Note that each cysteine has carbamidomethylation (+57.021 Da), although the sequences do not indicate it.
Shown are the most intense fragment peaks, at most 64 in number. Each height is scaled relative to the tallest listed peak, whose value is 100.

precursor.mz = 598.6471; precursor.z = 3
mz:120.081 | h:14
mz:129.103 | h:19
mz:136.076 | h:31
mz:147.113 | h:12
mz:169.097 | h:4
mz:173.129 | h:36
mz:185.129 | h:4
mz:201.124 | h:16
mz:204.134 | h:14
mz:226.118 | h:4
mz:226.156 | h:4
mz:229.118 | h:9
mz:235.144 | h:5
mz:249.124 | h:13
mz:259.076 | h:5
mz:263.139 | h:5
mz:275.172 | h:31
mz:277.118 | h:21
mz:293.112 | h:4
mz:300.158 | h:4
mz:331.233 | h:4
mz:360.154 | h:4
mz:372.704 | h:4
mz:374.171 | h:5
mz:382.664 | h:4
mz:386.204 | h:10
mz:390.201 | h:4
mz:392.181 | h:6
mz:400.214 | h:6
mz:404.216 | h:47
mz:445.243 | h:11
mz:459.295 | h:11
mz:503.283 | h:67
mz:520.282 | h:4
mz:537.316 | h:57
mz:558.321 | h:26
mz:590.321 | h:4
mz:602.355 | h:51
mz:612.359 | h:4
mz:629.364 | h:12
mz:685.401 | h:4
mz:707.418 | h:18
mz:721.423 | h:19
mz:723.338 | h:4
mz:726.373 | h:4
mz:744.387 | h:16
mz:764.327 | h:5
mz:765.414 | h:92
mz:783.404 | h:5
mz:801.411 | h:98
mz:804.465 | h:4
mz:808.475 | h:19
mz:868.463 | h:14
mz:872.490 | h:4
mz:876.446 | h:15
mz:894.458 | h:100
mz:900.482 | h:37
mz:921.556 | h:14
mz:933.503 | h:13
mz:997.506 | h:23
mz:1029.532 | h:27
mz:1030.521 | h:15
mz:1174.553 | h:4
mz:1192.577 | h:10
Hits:
  KTGSAIADGVEYVVEAGK (0.99)
Formula: C78H128N20O28; Monoisotopic mass: 1792.9207 Da; Precursor mass error: -0.7 ppm; Intensity explained: 69%; Cleavages seen: 13 of 17; Observed mass: 1792.919 Da
Peak annotations:
m/z 129.103: y1-H2O
m/z 136.076: Imm-Y
m/z 147.113: y1
m/z 185.129: internal-AI
m/z 201.124: internal-VE-CO
m/z 204.134: y2
m/z 229.118: internal-VE
m/z 235.144: internal-YV-CO
m/z 263.139: internal-YV
m/z 275.172: y3
m/z 293.112: internal-EY
m/z 300.158: internal-IAD
m/z 372.704: b8 2+
m/z 374.171: internal-VEY-H2O
m/z 386.204: y4-H2O
m/z 392.181: internal-VEY
m/z 404.216: y4
m/z 445.243: b5
m/z 503.283: y5
m/z 558.321: b6
m/z 602.355: y6
m/z 629.364: b7
m/z 726.373: b8-H2O
m/z 744.387: b8
m/z 765.414: y7
m/z 783.404: b9-H2O
m/z 801.411: b9
m/z 872.490: a10
m/z 876.446: y8-H2O
m/z 894.458: y8
m/z 900.482: b10
m/z 1029.532: b11
m/z 1192.577: b12

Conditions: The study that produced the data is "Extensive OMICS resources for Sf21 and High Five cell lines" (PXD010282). Species in the dataset: Spodoptera frugiperda and Trichoplusia ni. Conditions of this sample: strain: High Five; material: cells; extract: tryptic peptides, high pH reversed-phase prefractionated; method: MaxQuant Andromeda peak list, HCD FTMS. The proteins underwent trypsin digestion. The software merged each recognised isotope cluster into one peak at charge 1.